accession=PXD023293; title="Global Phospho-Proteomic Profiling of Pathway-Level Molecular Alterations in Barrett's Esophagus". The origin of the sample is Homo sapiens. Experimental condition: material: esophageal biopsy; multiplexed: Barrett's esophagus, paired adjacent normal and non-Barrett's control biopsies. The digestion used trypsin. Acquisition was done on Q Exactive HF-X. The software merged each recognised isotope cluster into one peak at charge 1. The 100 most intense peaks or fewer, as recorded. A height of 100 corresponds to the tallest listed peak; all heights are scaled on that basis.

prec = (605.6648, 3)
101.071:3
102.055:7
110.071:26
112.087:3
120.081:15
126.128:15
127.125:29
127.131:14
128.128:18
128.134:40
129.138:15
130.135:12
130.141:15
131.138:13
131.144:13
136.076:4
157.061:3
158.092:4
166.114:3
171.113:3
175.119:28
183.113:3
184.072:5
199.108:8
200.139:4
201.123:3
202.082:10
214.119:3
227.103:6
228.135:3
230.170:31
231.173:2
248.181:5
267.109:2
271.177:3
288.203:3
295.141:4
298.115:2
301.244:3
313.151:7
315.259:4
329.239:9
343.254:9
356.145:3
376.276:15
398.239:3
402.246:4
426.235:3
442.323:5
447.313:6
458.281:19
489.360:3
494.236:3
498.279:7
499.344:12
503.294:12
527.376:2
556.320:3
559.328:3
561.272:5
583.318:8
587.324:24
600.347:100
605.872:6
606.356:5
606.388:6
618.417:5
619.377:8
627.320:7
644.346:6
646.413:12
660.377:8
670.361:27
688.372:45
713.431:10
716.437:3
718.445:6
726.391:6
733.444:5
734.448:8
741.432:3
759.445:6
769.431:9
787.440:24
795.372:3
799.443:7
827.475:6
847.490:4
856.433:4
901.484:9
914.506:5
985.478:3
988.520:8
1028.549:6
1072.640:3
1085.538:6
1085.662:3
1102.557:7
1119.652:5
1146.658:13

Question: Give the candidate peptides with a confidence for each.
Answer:
- [TMT6plex]-IDETVNSNIPTNLR (confidence 99%)

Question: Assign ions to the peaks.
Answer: 175.12 = y1, 288.20 = y2, 402.25 = y3, 503.29 = y4, 600.35 = y5, 713.43 = y6, 827.48 = y7, 914.51 = y8, 1028.55 = y9, 343.25 = b1, 458.28 = b2, 587.32 = b3, 688.37 = b4, 787.44 = b5, 901.48 = b6, 988.52 = b7, 1102.56 = b8, 158.09 = y1-NH3, 271.18 = y2-NH3, 583.32 = y5-NH3, 670.36 = b4-H2O, 769.43 = b5-H2O, 1085.54 = b8-NH3, 315.26 = a1, 559.33 = a3, 660.38 = a4, 759.45 = a5, 171.11 = int. PT-CO, 183.11 = int. TV-H2O, 184.07 = int. NS-H2O, 199.11 = int. PT, 200.14 = int. NI-CO, 201.12 = int. TV, 202.08 = int. NS, 214.12 = int. VN, 228.14 = int. NI, 295.14 = int. PTN-H2O, 313.15 = int. PTN, 426.24 = int. NIPT, 102.06 = imm(E), 112.09 = imm(R-NH3), 230.17 = cleaved tag, 126.13 = reporter ion, 127.13 = reporter ion, 127.13 = reporter ion, 128.13 = reporter ion, 128.13 = reporter ion, 129.14 = reporter ion, 130.14 = reporter ion, 130.14 = reporter ion, 131.14 = reporter ion, 131.14 = reporter ion, 231.17 = cleaved tag M+1

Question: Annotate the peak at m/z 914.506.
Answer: m/z 914.506: y8, the last 8 residues (SNIPTNLR), charge 1+.